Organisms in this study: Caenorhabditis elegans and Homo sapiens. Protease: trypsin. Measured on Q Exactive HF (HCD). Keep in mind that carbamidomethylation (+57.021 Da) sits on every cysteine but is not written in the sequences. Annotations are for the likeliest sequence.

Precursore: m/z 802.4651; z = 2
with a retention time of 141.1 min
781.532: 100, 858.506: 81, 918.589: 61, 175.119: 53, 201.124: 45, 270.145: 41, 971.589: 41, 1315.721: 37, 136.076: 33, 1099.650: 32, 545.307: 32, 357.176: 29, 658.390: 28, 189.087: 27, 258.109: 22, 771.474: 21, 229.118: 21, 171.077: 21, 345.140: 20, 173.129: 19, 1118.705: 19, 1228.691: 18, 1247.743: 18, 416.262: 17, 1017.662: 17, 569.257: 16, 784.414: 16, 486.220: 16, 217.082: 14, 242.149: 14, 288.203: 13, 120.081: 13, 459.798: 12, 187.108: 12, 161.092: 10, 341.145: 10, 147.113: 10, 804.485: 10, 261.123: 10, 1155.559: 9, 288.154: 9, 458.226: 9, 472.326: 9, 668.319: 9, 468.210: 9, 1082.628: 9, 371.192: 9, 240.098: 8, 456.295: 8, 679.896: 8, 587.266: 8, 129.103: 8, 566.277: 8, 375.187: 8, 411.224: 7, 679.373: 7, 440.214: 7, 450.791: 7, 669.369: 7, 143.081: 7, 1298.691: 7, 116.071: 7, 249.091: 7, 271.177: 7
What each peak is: y1 +R 175.12, y2 +L 288.20, y4 +AI 472.33, y7 +PLV 781.53, y8 +H 918.59, y8²⁺ 459.80, y9 +V 1017.66, y10 +T 1118.71, y11 +E 1247.74, b2 +DL 229.12, b3 +Q 357.18, b4 +E 486.22, b5 +T 587.27, y2-NH3 271.18, y12-NH3²⁺ 679.90, b4-H2O 468.21, b5-H2O 569.26, b6-H2O 668.32, a2 201.12, a4 458.23, int(LQE) 371.19
ID: DLQETVHPLVAILR 0.99
Modified residues: none | Backbone bonds with an ion: 9 of 13 | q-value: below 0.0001 | Observed mass: 1602.916 Da